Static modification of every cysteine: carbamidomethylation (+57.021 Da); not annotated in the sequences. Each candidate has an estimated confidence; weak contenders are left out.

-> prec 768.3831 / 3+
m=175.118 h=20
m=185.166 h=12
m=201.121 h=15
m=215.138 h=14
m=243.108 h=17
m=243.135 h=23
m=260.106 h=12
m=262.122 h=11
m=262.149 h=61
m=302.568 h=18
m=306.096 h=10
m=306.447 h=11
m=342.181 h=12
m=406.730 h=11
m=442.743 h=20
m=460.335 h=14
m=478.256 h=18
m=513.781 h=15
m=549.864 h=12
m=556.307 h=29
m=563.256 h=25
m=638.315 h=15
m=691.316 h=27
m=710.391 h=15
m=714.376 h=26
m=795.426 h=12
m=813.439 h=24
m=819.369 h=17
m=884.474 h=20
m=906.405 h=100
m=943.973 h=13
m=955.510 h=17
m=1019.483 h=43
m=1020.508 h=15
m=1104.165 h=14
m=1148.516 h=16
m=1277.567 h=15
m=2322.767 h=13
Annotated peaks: y7 = 906.405, y2 = 262.149, y8 = 1019.483, b6 = 556.307, y5 = 691.316, b8 = 714.376, y4 = 563.256, b9 = 813.439, b5^2+ = 243.135, y1 = 175.118, b10 = 884.474, b10^2+ = 442.743, b11^2+ = 478.256, y6 = 819.369, b11 = 955.510, y9 = 1148.516, b12^2+ = 513.781, y10 = 1277.567, IS internal = 201.121, b9-18 = 795.426
Peptide call: GADKLASAVAAAEEISQQWDSR (confidence 99%)
Modifications: none
Calculated mass: 2302.1190 Da
Precursor error: +3.7 ppm
Share of listed intensity explained: 69%
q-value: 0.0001

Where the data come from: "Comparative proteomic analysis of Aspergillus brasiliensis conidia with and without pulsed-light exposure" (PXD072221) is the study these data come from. The sample originates from Aspergillus brasiliensis CBS 101740. Proteins briefly migrated in SDS-PAGE, excised as a single band, cysteines alkylated, trypsin digested; label-free LC-MS/MS on a Q Exactive HF. Sample details: strain: CBS 101740; material: conidia; treatment: untreated control; dose: 0 J/cm2. The protease here was trypsin. Mass spectrometer used: Q Exactive HF.